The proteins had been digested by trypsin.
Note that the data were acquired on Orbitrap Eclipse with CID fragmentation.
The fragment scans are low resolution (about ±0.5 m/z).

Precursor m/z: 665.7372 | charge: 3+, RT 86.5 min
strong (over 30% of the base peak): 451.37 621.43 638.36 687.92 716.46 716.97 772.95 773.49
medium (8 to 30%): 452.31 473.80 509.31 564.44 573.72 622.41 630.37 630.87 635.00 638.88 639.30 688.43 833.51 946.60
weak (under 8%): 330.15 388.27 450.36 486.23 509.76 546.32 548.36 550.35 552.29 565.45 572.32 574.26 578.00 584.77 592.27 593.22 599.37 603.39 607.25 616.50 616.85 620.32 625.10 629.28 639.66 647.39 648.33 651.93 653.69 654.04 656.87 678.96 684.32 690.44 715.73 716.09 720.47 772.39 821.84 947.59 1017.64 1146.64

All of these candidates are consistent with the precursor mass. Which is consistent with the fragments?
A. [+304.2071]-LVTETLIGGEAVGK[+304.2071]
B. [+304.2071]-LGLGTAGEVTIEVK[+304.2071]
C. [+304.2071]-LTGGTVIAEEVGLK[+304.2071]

Option C, [+304.2071]-LTGGTVIAEEVGLK[+304.2071]. Totals of matched b and y ions: 4 for A, 4 for B and 8 for C.

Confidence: near certain, 99%
Fragment matches:
451.37 y1+
452.31 y1+ isotope
473.80 b7++
509.31 b8++
548.36 a3+
564.44 y2+
565.45 y2+ isotope
573.72 b9++
603.39 y3-H2O+
621.43 y3+
622.41 y3+ isotope
638.36 b10++
687.92 b11++
716.46 b12++ or b5-H2O+
720.47 y4+
772.95 b13++
833.51 b6+
946.60 b7+
947.59 b7+ isotope
1017.64 b8+
1146.64 b9+